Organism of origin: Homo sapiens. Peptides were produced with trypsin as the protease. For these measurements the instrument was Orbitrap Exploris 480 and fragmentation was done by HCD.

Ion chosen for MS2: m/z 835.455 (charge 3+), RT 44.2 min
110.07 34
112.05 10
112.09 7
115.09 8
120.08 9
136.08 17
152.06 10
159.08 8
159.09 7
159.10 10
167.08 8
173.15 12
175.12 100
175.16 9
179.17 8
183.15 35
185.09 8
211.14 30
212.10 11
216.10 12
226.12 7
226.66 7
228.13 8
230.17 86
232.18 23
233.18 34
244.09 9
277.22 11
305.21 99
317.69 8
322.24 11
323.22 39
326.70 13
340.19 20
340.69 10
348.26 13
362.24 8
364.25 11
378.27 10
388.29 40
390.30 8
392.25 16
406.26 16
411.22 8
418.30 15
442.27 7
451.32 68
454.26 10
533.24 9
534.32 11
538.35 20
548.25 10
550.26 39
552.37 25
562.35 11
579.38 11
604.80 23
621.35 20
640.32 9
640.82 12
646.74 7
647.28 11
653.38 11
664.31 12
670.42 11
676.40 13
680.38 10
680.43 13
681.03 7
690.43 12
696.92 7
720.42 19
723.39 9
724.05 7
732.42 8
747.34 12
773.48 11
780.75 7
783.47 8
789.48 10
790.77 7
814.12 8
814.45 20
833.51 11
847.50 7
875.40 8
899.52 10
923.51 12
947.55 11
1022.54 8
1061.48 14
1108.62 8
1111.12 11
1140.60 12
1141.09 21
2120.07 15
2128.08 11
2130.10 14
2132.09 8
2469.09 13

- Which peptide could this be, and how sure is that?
  (tmtpro)-TGASVLNK(tmtpro)WQM(ox)NPYDR
Conf.: 90%
Next best: -

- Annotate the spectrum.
  y1 = 175.12 | y4 = 550.26 | y5 = 664.31 | b1 = 406.26 | b3 = 534.32 | b4 = 621.35 | b5 = 720.42 | b6 = 833.51 | b7 = 947.55 | b8++ = 690.43 | b9++ = 783.47 | b10++ = 847.50 | y4-NH3 = 533.24 | y5-NH3 = 647.28 | y6-CH4SO = 747.34 | y7-CH4SO = 875.40 | y8-CH4SO = 1061.48 | a1 = 378.27 | immonium R-NH3 = 112.09 | immonium Y = 136.08 | immonium W = 159.09 | intact tag = 305.21

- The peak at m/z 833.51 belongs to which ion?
  m/z 833.51 is labelled b6, which refers to the first 6 residues (TGASVL), charge 1+.